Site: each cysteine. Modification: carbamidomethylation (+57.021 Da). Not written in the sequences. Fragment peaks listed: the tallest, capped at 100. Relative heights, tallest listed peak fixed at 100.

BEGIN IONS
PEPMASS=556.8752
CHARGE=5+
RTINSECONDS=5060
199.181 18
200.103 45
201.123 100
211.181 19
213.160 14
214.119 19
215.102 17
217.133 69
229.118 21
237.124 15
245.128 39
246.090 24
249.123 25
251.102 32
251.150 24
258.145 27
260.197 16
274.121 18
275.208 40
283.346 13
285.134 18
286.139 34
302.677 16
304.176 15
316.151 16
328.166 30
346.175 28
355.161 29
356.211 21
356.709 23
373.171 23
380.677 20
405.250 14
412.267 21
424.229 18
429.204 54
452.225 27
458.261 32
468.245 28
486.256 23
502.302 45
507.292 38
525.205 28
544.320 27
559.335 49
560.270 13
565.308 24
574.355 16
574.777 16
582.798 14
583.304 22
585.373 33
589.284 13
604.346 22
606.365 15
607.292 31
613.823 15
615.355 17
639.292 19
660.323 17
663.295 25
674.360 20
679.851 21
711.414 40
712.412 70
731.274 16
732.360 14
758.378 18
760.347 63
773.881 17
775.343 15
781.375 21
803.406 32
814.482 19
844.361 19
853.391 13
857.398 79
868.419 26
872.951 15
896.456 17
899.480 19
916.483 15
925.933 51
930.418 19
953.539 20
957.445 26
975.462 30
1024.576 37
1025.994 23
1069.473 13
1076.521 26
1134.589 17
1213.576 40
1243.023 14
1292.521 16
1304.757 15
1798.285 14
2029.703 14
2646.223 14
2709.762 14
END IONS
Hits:
1. SLDGIPFTVDASNHIHCIEDFHKK: 0.99
Elemental formula: C123H186N34O38S
From protein: LIM domain containing preferred translocation partner in lipoma (lpp, A0A8C4HKB3)
Protein's organism: Dicentrarchus labrax
Residues whose order the peaks leave open: S1-L2, A11-N13, H14-I15
Identified fragments: 201.123 b2, 925.933 y15²⁺, 559.335 y4, 275.208 y2, 1213.576 y9, 286.139 LDG internal, 458.261 a5, 803.406 y6, 607.292 y9²⁺, 328.166 PFT-H2O internal, 975.462 y16²⁺, 355.161 b4-H2O, 346.175 PFT internal, 468.245 b5-H2O, 452.225 SNHI internal, 1076.521 y8, 868.419 y14²⁺, 486.256 b5, 373.171 b4, 1025.994 y17²⁺, 583.304 b6, 412.267 y3, 674.360 y5, 316.151 b3, 916.483 y7, 732.360 y11²⁺, 560.270 PFTVD internal
Probably co-isolated: VNMAHLCIVGSHAVNGVAEIHSNIIK, 5+, precursor 557.49. Ions: 214.119 b2, 260.197 y2, 574.355 y5, 711.414 y6, 953.539 y8, 1024.576 y9

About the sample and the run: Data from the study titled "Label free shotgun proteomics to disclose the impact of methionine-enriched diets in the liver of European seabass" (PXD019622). In terms of species, the sample is from Dicentrarchus labrax. Conditions of this sample: material: liver; time: 85 days of feeding. Enzymatic digestion was performed using trypsin. The measurements were made on Q Exactive.